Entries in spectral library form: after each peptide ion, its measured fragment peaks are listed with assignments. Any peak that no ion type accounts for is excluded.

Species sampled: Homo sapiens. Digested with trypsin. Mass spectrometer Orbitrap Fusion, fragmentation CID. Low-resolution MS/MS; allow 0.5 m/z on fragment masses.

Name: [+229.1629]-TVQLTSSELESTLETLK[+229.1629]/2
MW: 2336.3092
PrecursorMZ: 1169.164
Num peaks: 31
376.3 288 y1
430.4 371 b2
489.4 348 y2
558.3 510 b3
590.4 579 y3
671.4 428 b4
772.5 346 b5
832.5 333 y5
833.9 165 y13(2+)
859.4 233 b6
928.5 639 b7-18
1020.7 694 y7
1075.5 669 b8
1076.6 256 b8 isotope
1132.6 290 y8-17
1149.6 545 y8
1160.6 802 p-18(2+)
1262.8 470 y9
1263.7 329 y9 isotope
1317.9 999 b10
1318.7 804 b10 isotope
1391.8 425 y10
1404.7 246 b11
1479.0 305 y11
1479.9 227 y11 isotope
1487.8 231 b12-18
1565.8 291 y12
1666.9 348 y13
1667.9 219 y13 isotope
1747.9 217 b14
1907.9 170 y15
Confidence: 0.99

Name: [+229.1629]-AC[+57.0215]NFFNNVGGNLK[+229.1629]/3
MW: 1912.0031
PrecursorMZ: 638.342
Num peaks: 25
376.3 403 y1
377.2 87 y1 isotope
409.0 48 y6(2+)
466.0 36 y7(2+)
489.4 116 y2
490.4 40 y2 isotope
549.3 147 b7(2+)
598.8 999 b8(2+)
603.4 57 y3
627.0 333 b9(2+)
655.9 33 b10(2+)
660.5 88 y4
700.4 141 y5-17
701.4 45 y5-17 isotope
713.0 52 b11(2+)
717.5 564 y5
718.4 226 y5 isotope
722.4 44 b4
769.6 697 b12(2+)
869.4 42 b5
870.4 19 b5 isotope
983.5 49 b6
1097.5 48 b7
1098.5 22 b7 isotope
1196.5 22 b8
Confidence: 0.99

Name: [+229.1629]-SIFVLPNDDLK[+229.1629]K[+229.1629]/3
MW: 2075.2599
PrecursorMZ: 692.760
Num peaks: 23
317.2 83 b1
376.3 254 y1
423.8 999 y3(2+)
430.3 129 b2
481.3 834 y4(2+)
577.3 165 b3
578.4 75 b3 isotope
644.3 632 y7(2+)
672.5 77 b10(2+)
676.5 336 b4
701.2 93 y8(2+)
750.3 132 y9(2+)
789.5 386 b5
790.5 138 b5 isotope
824.2 236 y10(2+)
851.1 120 b11(2+)
880.7 153 y11(2+)
961.7 290 y4
1115.7 156 b8
1116.7 58 b8 isotope
1230.7 179 b9
1231.7 74 b9 isotope
1287.9 134 y7
Confidence: 0.99

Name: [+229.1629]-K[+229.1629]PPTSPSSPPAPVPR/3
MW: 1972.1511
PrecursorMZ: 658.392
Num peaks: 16
367.2 255 y7(2+)
468.3 180 y4
485.4 309 b5(2+)
559.3 227 a1
577.5 274 b7(2+)
587.3 560 b1
611.8 369 b8-18(2+)
620.9 384 b8(2+)
645.7 671 y13(2+)
652.6 361 p-18(3+)
693.6 999 y14(2+)
718.0 195 b10(2+)
733.5 452 y7
851.6 456 b13(2+)
1004.5 382 y10
1386.8 194 y14
Confidence: 0.99

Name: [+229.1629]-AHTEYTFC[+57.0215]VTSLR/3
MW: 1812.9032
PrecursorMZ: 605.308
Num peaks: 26
334.7 373 b4(2+)
368.2 101 y6(2+)
375.3 199 y3
416.3 387 b5(2+)
438.2 116 b2
441.8 151 y7(2+)
457.9 999 b6-18(2+)
466.8 422 b6(2+)
476.2 551 y4
531.4 471 b7-18(2+)
540.5 183 b7(2+)
573.8 208 y9(2+)
575.4 492 y5
576.3 123 y5 isotope
599.4 448 p-18(3+)
611.4 94 b8-18(2+)
668.3 175 b4
669.9 177 b9(2+)
735.4 585 y6
736.4 227 y6 isotope
882.4 312 y7
883.5 161 y7 isotope
932.5 125 b6
983.5 177 y8
984.5 84 y8 isotope
1146.5 104 y9
Confidence: 0.99

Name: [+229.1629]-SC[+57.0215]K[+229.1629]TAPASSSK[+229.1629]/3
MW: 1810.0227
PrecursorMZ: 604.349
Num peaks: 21
376.3 92 y1
403.4 72 y6(2+)
463.3 70 y2
468.3 386 b4(2+)
489.7 281 y8(2+)
503.8 999 b5(2+)
550.3 105 y3
552.5 93 b6(2+)
587.7 178 b7(2+)
598.4 181 p-18(3+)
631.5 91 b8(2+)
637.4 170 y4
638.3 39 y4 isotope
675.0 75 b9(2+)
708.4 102 y5
748.0 50 y10(2+)
805.5 662 y6
806.5 214 y6 isotope
876.6 39 y7
977.7 37 y8
1006.6 91 b5
Confidence: 0.99